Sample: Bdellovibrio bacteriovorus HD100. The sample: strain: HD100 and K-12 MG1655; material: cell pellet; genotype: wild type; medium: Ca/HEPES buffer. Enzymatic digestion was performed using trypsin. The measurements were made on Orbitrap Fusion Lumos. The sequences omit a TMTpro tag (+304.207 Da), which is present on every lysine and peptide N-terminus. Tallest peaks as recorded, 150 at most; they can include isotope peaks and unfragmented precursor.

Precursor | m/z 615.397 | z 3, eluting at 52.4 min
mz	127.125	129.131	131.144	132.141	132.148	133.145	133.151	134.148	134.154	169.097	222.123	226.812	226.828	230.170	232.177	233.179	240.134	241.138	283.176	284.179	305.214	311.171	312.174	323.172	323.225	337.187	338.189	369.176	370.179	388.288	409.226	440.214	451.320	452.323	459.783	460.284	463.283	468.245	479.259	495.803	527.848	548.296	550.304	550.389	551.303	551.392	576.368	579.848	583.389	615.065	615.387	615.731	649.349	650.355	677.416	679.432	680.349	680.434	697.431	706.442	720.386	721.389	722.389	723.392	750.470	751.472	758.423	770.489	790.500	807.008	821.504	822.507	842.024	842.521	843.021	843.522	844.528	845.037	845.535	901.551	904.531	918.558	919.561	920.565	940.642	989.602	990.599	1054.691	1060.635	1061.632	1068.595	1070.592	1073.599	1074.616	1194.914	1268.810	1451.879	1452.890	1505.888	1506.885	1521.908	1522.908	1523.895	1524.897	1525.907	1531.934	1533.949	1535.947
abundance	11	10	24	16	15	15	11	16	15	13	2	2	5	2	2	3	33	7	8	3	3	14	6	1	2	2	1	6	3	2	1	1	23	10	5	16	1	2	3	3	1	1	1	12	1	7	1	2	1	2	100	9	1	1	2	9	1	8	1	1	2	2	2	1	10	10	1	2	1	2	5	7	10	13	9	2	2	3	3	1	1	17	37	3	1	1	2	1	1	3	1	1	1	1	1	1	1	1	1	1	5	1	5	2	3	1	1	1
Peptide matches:
* GTITINGKK	0.90
Monoisotopic mass: 1843.1713 Da
Explained intensity: 27%
Bond coverage: 6 of 8
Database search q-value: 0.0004
Species: Bdellovibrio bacteriovorus
Fragment assignments: tag reporter 131.144; y1 451.320; tag reporter 132.141; tag reporter 134.148; tag reporter 133.145; tag reporter 132.148; tag reporter 134.154; tag reporter 133.151; tag reporter 127.125; tag reporter 129.131; y1 13C 452.323; cleaved tag 305.214; b4 677.416; b2 463.283; b8++ 697.431; b5 790.500; b3 576.368; b6 904.531; y4 1054.691; y6 1268.810; y3 940.642; y4++ 527.848